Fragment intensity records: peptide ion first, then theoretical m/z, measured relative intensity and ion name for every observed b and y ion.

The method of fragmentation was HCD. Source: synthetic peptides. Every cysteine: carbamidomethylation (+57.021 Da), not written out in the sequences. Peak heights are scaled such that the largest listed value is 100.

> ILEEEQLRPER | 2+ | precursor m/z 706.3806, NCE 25
175.119/100 = y1
227.175/29 = b2
356.218/10 = b3
399.733/53 = y6++
401.214/80 = y3
464.254/66 = y7++
485.261/6 = b4
528.775/97 = y8++
557.315/9 = y4
593.297/19 = y9++
614.303/12 = b5
649.839/21 = y10++
742.362/16 = b6
798.458/10 = y6
855.446/9 = b7
1011.547/54 = b8
1185.586/8 = y9
1237.642/72 = b10

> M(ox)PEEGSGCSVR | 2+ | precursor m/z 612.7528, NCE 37
175.119/31 = y1
245.095/23 = b2
274.187/6 = y2
361.219/15 = y3
374.138/16 = b3
521.250/12 = y4
539.235/24 = y10++
578.271/35 = y5
665.304/32 = y6
722.325/98 = y7
851.368/100 = y8
980.410/75 = y9
1077.463/38 = y10

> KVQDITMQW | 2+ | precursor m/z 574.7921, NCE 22
205.097/89 = y1
228.171/1 = b2
333.156/22 = y2
356.229/6 = b3
408.718/1 = b7++
464.196/4 = y3
471.256/3 = b4
472.747/8 = b8++
565.244/12 = y4
584.340/27 = b5
685.388/26 = b6
793.355/2 = y6
816.428/37 = b7
944.487/100 = b8

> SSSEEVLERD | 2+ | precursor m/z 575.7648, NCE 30
134.045/10 = y1
175.071/33 = b2
290.146/23 = y2
391.146/4 = b4
419.188/49 = y3
520.189/12 = b5
532.273/100 = y4
619.257/8 = b6
631.341/74 = y5
760.384/87 = y6
889.426/42 = y7
976.458/63 = y8
1063.490/6 = y9

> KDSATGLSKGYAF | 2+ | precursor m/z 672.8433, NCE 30
166.086/4 = y1
237.123/8 = y2
244.129/7 = b2
331.161/3 = b3
402.198/3 = b4
473.254/2 = b10++
503.246/3 = b5
554.785/7 = b11++
585.303/3 = y5
590.304/10 = b12++
672.335/13 = y6
673.352/100 = b7
760.384/5 = b8
785.419/2 = y7
842.441/6 = y8
888.479/5 = b9
943.488/6 = y9
945.500/3 = b10
1014.525/2 = y10
1101.557/5 = y11
1108.563/3 = b11
1216.584/5 = y12

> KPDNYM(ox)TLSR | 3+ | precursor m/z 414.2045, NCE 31
175.119/37 = y1
226.155/9 = b2
262.151/62 = y2
341.182/5 = b3
375.235/54 = y3
383.165/1 = b6++
455.225/31 = b4
476.283/100 = y4
618.288/64 = b5
623.318/7 = y5
765.324/3 = b6
866.371/1 = b7
979.455/1 = b8

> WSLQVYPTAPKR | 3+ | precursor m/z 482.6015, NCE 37
175.119/24 = y1
200.637/3 = y3++
274.119/8 = b2
303.214/1 = y2
335.206/21 = y6++
387.203/5 = b3
400.267/20 = y3
416.737/2 = y7++
471.304/16 = y4
515.261/6 = b4
572.352/26 = y5
614.330/2 = b5
669.404/100 = y6
832.468/25 = y7
931.536/13 = y8
1059.595/3 = y9